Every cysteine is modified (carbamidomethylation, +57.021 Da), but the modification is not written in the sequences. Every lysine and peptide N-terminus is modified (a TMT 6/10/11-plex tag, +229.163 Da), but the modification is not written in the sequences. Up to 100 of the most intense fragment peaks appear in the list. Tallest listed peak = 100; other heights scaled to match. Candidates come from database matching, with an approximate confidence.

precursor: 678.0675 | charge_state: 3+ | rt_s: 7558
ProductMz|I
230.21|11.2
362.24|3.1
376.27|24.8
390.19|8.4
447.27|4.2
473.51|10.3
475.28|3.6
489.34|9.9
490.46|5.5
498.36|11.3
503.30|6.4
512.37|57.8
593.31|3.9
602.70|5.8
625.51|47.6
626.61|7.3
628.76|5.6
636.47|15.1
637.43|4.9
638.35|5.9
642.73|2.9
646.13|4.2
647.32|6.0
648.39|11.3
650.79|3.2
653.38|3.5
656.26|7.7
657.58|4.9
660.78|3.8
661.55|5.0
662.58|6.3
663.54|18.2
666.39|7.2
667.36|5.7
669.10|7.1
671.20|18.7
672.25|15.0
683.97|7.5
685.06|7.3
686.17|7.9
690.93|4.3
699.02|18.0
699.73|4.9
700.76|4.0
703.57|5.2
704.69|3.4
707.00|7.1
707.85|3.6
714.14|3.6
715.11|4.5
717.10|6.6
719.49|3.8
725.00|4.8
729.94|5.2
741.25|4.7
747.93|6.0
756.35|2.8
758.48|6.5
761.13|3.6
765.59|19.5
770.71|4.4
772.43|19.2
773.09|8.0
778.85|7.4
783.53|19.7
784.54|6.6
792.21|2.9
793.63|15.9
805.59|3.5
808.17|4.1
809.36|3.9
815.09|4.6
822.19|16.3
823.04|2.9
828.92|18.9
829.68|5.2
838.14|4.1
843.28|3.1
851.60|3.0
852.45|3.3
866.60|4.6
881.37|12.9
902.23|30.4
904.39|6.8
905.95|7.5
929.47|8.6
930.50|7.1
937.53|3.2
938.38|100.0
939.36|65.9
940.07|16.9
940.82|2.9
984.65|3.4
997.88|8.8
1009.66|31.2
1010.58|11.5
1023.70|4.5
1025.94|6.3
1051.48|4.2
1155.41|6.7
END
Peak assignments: {"376.27": "y1", "489.34": "y2", "636.47": "y3", "783.53": "y4", "1009.66": "y6", "822.19": "y9++", "390.19": "b1", "503.30": "b2", "666.39": "b3", "1023.70": "b4", "512.37": "b4++", "625.51": "b6++", "699.02": "b7++", "772.43": "b8++", "828.92": "b9++", "648.39": "b3-H2O", "362.24": "a1", "475.28": "a2", "638.35": "a3", "765.59": "y8++ or y4-H2O", "637.43": "y3 iso1", "784.54": "y4 iso1", "1010.58": "y6 iso1"}
Best hit: CIYKPEFFIK
Confidence: 99%
PTMs: only the fixed ones
Error: -1.4 ppm
Neutral mass: 2031.181 Da
Order not shown by the fragments: P5-E6

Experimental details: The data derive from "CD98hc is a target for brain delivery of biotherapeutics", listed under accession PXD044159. The biological material was derived from Homo sapiens. The proteins were cleaved with trypsin. The peptide ions were fragmented by CID; the mass spectrometer was Orbitrap Fusion. Low-resolution MS/MS; allow 0.5 m/z on fragment masses.